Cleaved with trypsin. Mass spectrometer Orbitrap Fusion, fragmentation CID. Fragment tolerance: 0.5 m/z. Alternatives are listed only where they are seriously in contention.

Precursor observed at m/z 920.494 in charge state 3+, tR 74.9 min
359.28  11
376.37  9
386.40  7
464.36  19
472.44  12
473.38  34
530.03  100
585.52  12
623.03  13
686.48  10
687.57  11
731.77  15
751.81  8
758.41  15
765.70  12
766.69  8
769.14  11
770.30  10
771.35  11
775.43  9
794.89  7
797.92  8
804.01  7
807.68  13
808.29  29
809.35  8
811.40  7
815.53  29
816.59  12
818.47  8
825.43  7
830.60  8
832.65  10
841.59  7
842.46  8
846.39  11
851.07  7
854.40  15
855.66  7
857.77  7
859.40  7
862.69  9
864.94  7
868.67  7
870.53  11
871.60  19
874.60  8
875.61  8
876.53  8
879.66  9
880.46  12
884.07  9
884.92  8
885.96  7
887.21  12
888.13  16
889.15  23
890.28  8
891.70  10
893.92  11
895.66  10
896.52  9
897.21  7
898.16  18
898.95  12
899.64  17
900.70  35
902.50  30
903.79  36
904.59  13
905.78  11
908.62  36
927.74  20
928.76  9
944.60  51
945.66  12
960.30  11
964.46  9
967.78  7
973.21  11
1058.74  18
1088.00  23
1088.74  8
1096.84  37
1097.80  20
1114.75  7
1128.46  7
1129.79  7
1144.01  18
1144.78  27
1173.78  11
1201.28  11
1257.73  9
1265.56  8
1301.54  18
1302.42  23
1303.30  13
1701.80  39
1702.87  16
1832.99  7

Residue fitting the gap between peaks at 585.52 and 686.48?
The gap equals 100.96 and corresponds to threonine (T), which has a residue mass of 101.05.

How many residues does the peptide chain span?
18 residues in total.

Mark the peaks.
376.37,y1+ +K[TMT6plex]
473.38,y2+ +P
830.60,y3+ +K[TMT6plex]
927.74,y4+ +P
464.36,y4++
1058.74,y5+ +M
530.03,y5++
1173.78,y6+ +D
623.03,y7++ +A
687.57,y8++ +E
908.62,y12++
973.21,y13++ +E
1088.00,y15++ +TE
1144.78,y16++ +I
1201.28,y17++ +I
359.28,b1+ +[TMT6plex]-E
472.44,b2+ +I
585.52,b3+ +I
686.48,b4+ +T
815.53,b5+ +E
944.60,b6+ +E
1257.73,b9+ +PSE
758.41,b11++ +EE
1701.80,b13+ +AD
1832.99,b14+ +M
807.68,y10-H2O++
851.07,y11-H2O++
899.64,y12-H2O++
842.46,b13-H2O++
928.76,y4+ iso1
945.66,b6+ iso1
1702.87,b13+ iso1

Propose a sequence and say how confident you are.
[TMT6plex]-EIITEEPSEEEADMPK[TMT6plex]PK[TMT6plex]
Confidence in the match: 99%
Close rivals: none in contention

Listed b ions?
b1, b2, b3, b4, b5, b6, b9, b11, b13 and b14.

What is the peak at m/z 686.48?
That peak, m/z 686.48, is b4+: the first 4 residues (EIIT), charge 1+.